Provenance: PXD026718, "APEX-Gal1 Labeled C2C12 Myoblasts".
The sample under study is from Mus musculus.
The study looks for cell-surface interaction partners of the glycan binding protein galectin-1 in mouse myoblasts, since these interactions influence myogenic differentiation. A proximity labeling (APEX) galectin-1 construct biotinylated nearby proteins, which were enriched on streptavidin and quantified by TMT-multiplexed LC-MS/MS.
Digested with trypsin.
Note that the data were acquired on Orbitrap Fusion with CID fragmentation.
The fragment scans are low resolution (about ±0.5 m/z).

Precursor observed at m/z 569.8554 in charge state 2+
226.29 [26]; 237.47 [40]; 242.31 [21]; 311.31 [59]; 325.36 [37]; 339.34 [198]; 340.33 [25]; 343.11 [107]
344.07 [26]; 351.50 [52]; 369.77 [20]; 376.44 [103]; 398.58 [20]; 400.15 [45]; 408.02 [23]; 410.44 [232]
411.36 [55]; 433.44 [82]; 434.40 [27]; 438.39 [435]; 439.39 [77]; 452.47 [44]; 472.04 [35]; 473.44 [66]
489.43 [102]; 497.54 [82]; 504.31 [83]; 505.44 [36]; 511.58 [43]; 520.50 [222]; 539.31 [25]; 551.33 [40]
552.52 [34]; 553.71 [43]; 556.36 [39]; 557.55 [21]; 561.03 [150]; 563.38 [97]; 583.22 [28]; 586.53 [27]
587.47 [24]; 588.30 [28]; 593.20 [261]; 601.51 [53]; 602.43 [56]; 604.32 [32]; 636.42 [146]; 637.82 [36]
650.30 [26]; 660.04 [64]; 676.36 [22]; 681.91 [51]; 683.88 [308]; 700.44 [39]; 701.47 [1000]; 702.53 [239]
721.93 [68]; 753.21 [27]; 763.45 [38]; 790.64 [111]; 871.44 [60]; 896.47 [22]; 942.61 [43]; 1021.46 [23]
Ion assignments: y1 +K(tmt) (376.44); y2 +L (489.43); y3 +D (604.32); y4 +P (701.47); y7 +AGL (942.61); y8²⁺ +P (520.50); b4 (325.36); b5 +L (438.39); b7 +PD (650.30); b8 +L (763.45); y3-H2O (586.53); p-H2O²⁺ (561.03); b5 13C (439.39); y4 13C (702.53)
Leading candidate: VPAGLPDLK(tmt)
Match probability: 0.99
Other contenders: none found
PTMs: a TMT 6/10/11-plex tag on K9; Calculated mass: 1137.6960 Da; Error: +0.2 ppm; Matched intensity: 44%; Bonds covered: 7 of 8; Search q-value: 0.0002; Organism: Mus musculus; Observed mass: 1137.696 Da